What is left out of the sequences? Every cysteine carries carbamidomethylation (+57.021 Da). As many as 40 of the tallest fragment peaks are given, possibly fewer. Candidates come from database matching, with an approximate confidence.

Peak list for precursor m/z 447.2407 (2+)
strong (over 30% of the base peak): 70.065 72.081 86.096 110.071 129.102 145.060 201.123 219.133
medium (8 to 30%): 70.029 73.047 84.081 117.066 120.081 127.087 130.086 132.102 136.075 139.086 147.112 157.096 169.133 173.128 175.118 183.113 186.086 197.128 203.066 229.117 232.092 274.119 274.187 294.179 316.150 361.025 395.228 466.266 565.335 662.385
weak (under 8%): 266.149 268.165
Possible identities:
1. SGSPVATFK | 0.99
Theoretical neutral mass: 892.4654 Da; Share of listed intensity explained: 55%; Bonds covered: 7 of 8; From protein: Glutamate-rich WD repeat-containing protein 1 (GRWD1, Q9BQ67); Protein positions: 342-350; Taxon: Homo sapiens; Order taken from the database: S1-G2
Matched peaks: y1 at 147.112, y2 at 294.179, y3 at 395.228, y4 at 466.266, y5 at 565.335, y6 at 662.385, b2 at 145.060, b3 at 232.092, y1-H2O at 129.102, y1-NH3 at 130.086, a2 at 117.066, int PV-CO at 169.133, int PV at 197.128, int PVA at 268.165, P immonium at 70.065, V immonium at 72.081, K-NH3 immonium at 84.081, F immonium at 120.081

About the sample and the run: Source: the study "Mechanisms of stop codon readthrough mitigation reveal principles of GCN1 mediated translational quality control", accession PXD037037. The study covers Caenorhabditis elegans and Homo sapiens. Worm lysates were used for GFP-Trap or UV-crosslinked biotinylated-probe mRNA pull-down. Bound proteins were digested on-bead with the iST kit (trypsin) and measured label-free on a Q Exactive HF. The enzyme used for digestion was trypsin. Fragmentation was carried out by HCD, with Q Exactive HF as the instrument.